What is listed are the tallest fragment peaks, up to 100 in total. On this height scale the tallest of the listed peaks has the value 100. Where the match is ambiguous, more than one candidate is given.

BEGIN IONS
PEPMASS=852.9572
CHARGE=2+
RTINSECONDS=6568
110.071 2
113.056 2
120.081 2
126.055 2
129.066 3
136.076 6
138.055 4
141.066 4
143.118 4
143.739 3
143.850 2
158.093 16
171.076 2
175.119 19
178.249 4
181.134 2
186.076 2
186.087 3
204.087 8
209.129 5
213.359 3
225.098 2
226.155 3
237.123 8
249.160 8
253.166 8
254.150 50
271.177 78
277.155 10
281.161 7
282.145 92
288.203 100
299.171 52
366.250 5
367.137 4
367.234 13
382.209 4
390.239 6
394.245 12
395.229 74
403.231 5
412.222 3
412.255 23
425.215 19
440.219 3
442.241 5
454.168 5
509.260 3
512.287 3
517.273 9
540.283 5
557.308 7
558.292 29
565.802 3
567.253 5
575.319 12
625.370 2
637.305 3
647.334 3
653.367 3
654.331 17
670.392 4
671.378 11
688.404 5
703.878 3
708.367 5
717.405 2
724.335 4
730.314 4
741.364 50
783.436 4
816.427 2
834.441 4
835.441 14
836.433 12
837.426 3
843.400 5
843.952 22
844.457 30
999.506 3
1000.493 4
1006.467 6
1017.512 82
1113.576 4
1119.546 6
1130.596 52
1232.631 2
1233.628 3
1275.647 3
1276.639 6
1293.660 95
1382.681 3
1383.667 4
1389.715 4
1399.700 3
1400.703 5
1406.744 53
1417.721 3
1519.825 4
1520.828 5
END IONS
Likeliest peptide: unassigned

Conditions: The sample is from Homo sapiens. The protease used was trypsin. The instrument in this experiment was Orbitrap Fusion Lumos; ions were fragmented by HCD.